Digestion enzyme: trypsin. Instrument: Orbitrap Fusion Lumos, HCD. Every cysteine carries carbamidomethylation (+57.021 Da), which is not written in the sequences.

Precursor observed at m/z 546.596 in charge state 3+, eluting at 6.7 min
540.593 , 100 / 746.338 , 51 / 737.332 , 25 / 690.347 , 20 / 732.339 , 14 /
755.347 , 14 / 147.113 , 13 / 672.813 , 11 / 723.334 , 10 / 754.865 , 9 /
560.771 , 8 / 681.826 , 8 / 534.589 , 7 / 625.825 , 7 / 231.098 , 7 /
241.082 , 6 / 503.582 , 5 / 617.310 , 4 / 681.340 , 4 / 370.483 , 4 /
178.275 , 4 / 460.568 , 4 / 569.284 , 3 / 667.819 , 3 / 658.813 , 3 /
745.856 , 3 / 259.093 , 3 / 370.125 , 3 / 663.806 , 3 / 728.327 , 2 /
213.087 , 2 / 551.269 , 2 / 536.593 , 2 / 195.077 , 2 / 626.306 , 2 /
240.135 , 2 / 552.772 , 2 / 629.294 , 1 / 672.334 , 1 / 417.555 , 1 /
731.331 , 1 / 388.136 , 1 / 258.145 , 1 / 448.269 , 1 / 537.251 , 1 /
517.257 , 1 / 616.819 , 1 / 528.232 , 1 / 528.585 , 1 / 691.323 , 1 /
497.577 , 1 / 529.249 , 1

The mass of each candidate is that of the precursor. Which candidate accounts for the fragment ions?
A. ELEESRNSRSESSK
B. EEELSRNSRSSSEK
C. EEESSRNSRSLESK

(B)
Ion types: b and y; matched: 6 for A, 10 for B and 7 for C.

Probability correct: 0.99
Peak assignments:
540.593,precursor-H2O+++
746.338,b13++
737.332,b13-H2O++
690.347,y12++
147.113,y1
672.813,b12-H2O++
754.865,y13++
560.771,y10-NH3++
625.825,y11++
231.098,a2
241.082,b2-H2O
503.582,y13+++
617.310,y11-NH3++
681.340,y12-H2O++
460.568,y12+++
569.284,y10++
259.093,b2
370.125,b3-H2O
551.269,b9++
629.294,b11-H2O++
417.555,y11+++
388.136,b3
258.145,y2-H2O
537.251,y5
517.257,y9-NH3++
616.819,y11-H2O++